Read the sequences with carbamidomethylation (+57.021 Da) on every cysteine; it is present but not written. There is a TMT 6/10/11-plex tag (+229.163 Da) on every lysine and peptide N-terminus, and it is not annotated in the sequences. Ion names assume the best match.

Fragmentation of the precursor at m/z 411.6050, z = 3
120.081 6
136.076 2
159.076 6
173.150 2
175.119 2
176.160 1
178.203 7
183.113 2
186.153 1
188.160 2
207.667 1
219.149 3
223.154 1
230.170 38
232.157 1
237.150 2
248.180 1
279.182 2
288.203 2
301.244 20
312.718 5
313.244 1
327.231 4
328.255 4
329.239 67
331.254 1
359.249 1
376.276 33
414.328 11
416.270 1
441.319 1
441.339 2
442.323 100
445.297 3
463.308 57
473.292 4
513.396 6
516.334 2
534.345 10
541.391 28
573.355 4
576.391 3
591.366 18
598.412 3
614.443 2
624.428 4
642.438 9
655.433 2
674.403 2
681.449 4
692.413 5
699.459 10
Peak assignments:
| m/z | ion |
|---|---|
| 376.276 | y1 |
| 463.308 | y2 |
| 232.157 | y2++ |
| 534.345 | y3 |
| 591.366 | y4 |
| 692.413 | y5 |
| 329.239 | b1 |
| 442.323 | b2 |
| 541.391 | b3 |
| 642.438 | b4 |
| 699.459 | b5 |
| 359.249 | y1-NH3 |
| 445.297 | y2-H2O |
| 223.154 | y2-H2O++ |
| 516.334 | y3-H2O |
| 573.355 | y4-H2O |
| 674.403 | y5-H2O |
| 624.428 | b4-H2O |
| 681.449 | b5-H2O |
| 301.244 | a1 |
| 414.328 | a2 |
| 513.396 | a3 |
| 614.443 | a4 |
| 159.076 | int(TG) |
| 230.170 | whole tag |
ID: VIVTGASK
Estimated confidence: confident
Modified residues: only the fixed ones
Chemical formula: C50[13C]8H103N11[15N]2O15
Calculated monoisotopic mass: 1231.7906 Da
Intensity explained: 87%
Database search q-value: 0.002
Protein: 11-beta-hydroxysteroid dehydrogenase 1 (Hsd11b1, P50172)
Location: 37-44
Organism: Mus musculus
Measured neutral mass: 1231.793 Da
Residues whose order the peaks leave open: none

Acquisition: The sample was sourced from Mus musculus. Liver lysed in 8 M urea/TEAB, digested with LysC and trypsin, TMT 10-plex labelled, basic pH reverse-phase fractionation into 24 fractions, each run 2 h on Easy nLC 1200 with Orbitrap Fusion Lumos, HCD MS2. Recorded for this sample: run type: fraction series; material: liver; genotype: Hlcs floxed; time: 24 h fasted; tmt mix: eGFP-injected control and iCre-injected Hlcs liver knockout; fraction: 12. Proteolytic enzyme: trypsin. MS instrument: Orbitrap Fusion Lumos | fragmentation: HCD.